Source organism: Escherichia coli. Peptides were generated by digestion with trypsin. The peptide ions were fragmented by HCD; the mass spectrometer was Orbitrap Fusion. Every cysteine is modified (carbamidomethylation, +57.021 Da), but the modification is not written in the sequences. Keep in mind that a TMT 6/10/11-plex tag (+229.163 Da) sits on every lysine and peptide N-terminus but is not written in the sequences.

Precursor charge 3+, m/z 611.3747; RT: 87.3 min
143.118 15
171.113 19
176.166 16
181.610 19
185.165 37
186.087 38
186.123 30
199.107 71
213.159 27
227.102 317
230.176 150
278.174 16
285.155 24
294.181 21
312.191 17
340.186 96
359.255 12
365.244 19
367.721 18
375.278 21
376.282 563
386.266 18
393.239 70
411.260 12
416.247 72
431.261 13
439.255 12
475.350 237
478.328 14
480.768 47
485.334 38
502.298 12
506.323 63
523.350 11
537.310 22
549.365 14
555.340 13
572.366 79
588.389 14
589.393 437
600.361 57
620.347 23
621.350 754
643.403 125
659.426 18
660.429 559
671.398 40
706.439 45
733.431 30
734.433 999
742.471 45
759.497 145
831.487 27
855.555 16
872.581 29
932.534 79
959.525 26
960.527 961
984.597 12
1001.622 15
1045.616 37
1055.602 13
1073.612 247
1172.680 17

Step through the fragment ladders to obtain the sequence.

With a charge of 3+, the precursor at m/z 611.3747 amounts to 1831.102 Da as a neutral molecule.

y ladder, starting at 19.018 for water plus a proton, read from the C-terminus:
y1 376.282: +357.264 = K(+229.16)
y2 475.350: +99.068 = V
y3 589.393: +114.043 = N
y4 660.429: +71.036 = A
y5 759.497: +99.068 = V
y6 872.581: +113.084 = L/I
y7 1001.622: +129.041 = E
Gap from the last y ion to MH+: 830.49 = an unread stretch

b series (read from the N-terminus; start 1.007, a proton):
b1 393.239: +392.232 = Y with the terminal +229.16
b2 506.323: +113.084 = L/I
b3 621.350: +115.027 = D
b4 734.433: +113.083 = L/I
b5 831.487: +97.054 = P
b6 960.527: +129.040 = E
b7 1073.612: +113.085 = L/I
b8 1172.680: +99.068 = V

The peptide YIDIPELVANVK is the match, with a theoretical mass of 1831.086 Da. Caveat: nothing in these steps tells L from I.

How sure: very strong, 99%
Peak identities:
376.282,y1
475.350,y2
589.393,y3
660.429,y4
759.497,y5
872.581,y6
1001.622,y7
393.239,b1
506.323,b2
621.350,b3
734.433,b4
831.487,b5
960.527,b6
1073.612,b7
1172.680,b8
359.255,y1-NH3
572.366,y3-NH3
643.403,y4-NH3
742.471,y5-NH3
855.555,y6-NH3
984.597,y7-NH3
1055.602,b7-H2O
365.244,a1
478.328,a2
706.439,a4
932.534,a6
1045.616,a7
143.118,int VA-CO
171.113,int VA
185.165,int LV-CO
186.087,int AN
199.107,int PE-CO
213.159,int LV
227.102,int PE
285.155,int VAN
340.186,int IPE
439.255,int IDIP